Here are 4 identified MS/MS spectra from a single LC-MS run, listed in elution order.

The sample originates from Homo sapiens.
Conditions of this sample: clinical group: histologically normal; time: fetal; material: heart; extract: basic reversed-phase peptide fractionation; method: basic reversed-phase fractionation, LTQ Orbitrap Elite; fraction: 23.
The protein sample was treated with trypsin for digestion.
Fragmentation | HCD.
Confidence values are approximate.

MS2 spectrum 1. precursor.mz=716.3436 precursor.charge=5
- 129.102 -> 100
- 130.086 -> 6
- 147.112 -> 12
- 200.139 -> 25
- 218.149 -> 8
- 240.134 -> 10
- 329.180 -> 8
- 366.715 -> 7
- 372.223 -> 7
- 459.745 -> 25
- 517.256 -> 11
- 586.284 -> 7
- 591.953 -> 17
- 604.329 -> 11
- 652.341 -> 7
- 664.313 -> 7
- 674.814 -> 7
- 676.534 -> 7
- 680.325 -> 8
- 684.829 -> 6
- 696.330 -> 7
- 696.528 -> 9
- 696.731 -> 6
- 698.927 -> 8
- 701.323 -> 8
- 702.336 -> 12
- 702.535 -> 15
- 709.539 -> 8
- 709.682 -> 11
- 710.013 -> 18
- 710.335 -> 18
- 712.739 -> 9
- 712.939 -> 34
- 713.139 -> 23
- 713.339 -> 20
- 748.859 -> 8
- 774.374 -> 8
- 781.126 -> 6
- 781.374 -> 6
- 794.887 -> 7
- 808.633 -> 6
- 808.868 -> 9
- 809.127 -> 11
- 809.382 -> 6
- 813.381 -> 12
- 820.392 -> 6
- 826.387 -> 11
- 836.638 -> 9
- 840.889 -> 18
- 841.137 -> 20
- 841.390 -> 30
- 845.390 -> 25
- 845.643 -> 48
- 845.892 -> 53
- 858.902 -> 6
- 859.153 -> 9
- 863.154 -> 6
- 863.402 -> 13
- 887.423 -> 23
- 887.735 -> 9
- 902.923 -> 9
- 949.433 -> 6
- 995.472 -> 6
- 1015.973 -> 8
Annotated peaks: 129.102 (y1-H2O), 130.086 (y1-NH3), 147.112 (y1), 200.139 (b2), 218.149 (y2), 329.180 (b3), 366.715 (y6²⁺), 459.745 (y8²⁺), 517.256 (y9²⁺), 591.953 (y16³⁺), 604.329 (y5), 674.814 (y12²⁺), 701.323 (y13-H2O²⁺), 710.335 (y13²⁺), 712.739 (precursor-H2O⁵⁺), 712.939 (precursor-NH3⁵⁺), 713.139 (precursor-NH3⁵⁺ 13C), 713.339 (precursor-NH3⁵⁺ 13C2), 774.374 (y14²⁺), 794.887 (b13²⁺), 826.387 (y22³⁺), 887.423 (y16²⁺), 902.923 (b15²⁺), 949.433 (b25³⁺), 995.472 (y18²⁺), 1015.973 (b17²⁺)
Top hit: AKEEEKEEKEETKSEPEKAEGEDGEKEEKAK
Estimated confidence: near certain
Formula: C147H241N39O64; Intensity explained: 47%; Organism: Homo sapiens

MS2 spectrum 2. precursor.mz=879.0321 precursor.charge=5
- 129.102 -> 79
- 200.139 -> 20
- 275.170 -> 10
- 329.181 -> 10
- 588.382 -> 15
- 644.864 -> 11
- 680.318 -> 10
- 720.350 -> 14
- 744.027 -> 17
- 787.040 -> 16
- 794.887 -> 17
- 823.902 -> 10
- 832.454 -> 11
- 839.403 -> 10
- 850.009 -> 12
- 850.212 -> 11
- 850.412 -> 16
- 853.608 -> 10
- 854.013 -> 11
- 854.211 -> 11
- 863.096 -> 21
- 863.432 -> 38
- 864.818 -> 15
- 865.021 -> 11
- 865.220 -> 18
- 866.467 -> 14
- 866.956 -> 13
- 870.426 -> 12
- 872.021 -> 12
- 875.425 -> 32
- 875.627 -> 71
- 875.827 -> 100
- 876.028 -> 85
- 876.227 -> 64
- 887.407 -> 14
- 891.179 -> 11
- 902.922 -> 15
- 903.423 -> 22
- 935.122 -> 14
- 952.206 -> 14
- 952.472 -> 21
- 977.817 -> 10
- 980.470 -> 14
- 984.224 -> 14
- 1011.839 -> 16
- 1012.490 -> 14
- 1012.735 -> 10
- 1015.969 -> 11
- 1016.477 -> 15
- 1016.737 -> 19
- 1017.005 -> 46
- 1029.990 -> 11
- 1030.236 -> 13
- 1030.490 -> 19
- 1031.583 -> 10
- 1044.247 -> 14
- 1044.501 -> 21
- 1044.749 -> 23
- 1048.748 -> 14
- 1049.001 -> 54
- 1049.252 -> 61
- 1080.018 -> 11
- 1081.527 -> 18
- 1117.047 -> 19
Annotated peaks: 129.102 (y1-H2O), 200.139 (b2), 275.170 (y2), 329.181 (b3), 588.382 (y5), 644.864 (y11²⁺), 680.318 (b11²⁺), 720.350 (b18³⁺), 744.027 (b19³⁺), 787.040 (b20³⁺), 794.887 (b13²⁺), 832.454 (y7), 863.096 (y23³⁺), 863.432 (y23³⁺ 13C), 864.818 (y37⁵⁺), 865.021 (y37⁵⁺ 13C), 865.220 (y37⁵⁺ 13C2), 866.467 (y15²⁺), 875.425 (precursor-H2O⁵⁺), 875.627 (precursor-NH3⁵⁺), 875.827 (precursor-NH3⁵⁺ 13C), 876.028 (precursor-NH3⁵⁺ 13C2), 876.227 (precursor-NH3⁵⁺ 13C3), 887.407 (b23³⁺), 902.922 (b15²⁺), 903.423 (b15²⁺ 13C), 935.122 (y25³⁺), 977.817 (y26³⁺), 1015.969 (b17²⁺), 1016.477 (b17²⁺ 13C), 1017.005 (y18²⁺), 1031.583 (y9), 1080.018 (b18²⁺), 1081.527 (y19²⁺), 1117.047 (y20²⁺)
Top hit: AKEEEKEEKEETKSEPEKAEGEDGEKEEKAKEDKGKQK
Estimated confidence: very likely
Formula: C181H300N50O76; Intensity explained: 65%; Organism: Homo sapiens

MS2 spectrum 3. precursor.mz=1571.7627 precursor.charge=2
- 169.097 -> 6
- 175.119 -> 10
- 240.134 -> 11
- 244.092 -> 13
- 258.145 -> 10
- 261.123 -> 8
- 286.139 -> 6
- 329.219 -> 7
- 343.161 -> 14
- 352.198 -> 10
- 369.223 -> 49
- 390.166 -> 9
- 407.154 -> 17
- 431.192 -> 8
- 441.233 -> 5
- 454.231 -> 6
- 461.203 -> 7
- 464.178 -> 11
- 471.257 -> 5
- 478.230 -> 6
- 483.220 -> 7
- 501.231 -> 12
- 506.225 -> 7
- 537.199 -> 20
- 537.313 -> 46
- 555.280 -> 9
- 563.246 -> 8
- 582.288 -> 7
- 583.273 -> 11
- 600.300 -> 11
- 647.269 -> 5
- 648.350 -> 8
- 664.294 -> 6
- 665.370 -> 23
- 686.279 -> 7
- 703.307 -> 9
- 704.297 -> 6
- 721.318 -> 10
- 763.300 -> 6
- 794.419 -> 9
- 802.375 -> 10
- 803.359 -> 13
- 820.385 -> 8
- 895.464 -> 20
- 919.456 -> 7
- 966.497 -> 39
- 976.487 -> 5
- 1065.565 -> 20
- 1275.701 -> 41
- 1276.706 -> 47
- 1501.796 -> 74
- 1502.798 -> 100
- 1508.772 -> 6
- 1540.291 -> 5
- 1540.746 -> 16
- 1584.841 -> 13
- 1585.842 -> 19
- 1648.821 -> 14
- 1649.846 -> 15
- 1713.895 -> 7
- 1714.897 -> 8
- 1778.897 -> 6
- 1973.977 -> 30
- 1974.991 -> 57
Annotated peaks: 169.097 (b2-H2O), 175.119 (y1), 240.134 (b3-H2O), 244.092 (int(NE)), 258.145 (b3), 261.123 (int(PY)), 286.139 (int(VGE)), 343.161 (int(VNE)), 352.198 (y3-NH3), 369.223 (y3), 390.166 (int(EPY)), 407.154 (int(NEY)), 454.231 (b5-NH3), 464.178 (int(NEYG)), 471.257 (b5), 506.225 (int(VNEY)), 537.199 (int(PYEM[Oxidation])), 537.313 (y5), 582.288 (b6-H2O), 583.273 (b6-NH3), 600.300 (b6), 648.350 (y6-NH3), 665.370 (y6), 763.300 (int(PYEM[Oxidation]PE)), 794.419 (y7), 802.375 (b8-H2O), 803.359 (b8-NH3), 820.385 (b8), 895.464 (y8), 919.456 (b9), 966.497 (y9), 976.487 (b10), 1065.565 (y10), 1275.701 (y12), 1276.706 (y12 13C), 1501.796 (y14), 1502.798 (y14 13C), 1584.841 (y15-CH4SO), 1585.842 (y15-CH4SO 13C), 1648.821 (y15)
Top hit: VSAVNEYGVGEPYEM[Oxidation]PEPIVATEQPAPPR
Estimated confidence: near certain
Formula: C139H212N34O47S; Intensity explained: 75%; Organism: Homo sapiens

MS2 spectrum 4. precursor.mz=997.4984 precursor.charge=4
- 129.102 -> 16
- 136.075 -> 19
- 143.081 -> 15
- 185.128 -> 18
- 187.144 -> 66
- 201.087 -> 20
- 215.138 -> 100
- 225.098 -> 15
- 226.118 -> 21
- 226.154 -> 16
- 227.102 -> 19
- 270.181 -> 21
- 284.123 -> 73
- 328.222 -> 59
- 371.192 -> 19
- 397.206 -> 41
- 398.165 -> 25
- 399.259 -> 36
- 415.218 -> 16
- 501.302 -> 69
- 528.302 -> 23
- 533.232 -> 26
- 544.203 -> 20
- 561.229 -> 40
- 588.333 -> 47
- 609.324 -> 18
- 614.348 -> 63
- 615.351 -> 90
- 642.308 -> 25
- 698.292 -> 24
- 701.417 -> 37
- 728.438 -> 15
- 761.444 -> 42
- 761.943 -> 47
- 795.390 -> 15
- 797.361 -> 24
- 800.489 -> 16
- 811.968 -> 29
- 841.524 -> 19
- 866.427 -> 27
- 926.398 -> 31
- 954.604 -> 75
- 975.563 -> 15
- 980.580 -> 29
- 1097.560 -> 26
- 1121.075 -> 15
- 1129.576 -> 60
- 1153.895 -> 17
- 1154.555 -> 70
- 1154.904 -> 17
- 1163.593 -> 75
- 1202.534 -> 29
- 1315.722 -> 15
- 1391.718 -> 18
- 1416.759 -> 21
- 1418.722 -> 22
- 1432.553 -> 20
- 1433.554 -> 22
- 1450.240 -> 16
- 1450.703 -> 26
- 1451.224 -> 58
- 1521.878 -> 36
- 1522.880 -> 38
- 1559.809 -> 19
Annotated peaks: 129.102 (y1-H2O), 136.075 (imm Y), 187.144 (a2), 215.138 (b2), 284.123 (int(PEG)), 328.222 (b3), 398.165 (int(PEGN)), 399.259 (b4), 501.302 (y4), 528.302 (b5), 561.229 (int(PEGNY)), 588.333 (y5), 642.308 (int(PQSSIE)), 701.417 (y6), 800.489 (y7), 1129.576 (y20²⁺), 1153.895 (y31³⁺), 1416.759 (y13)
Top hit: TLLAEPEGNYPQSSIEPPM[Oxidation]HSYLTSVAEEVLSPKEK
Estimated confidence: very likely
Formula: C176H276N42O61S; Intensity explained: 36%; Organism: Homo sapiens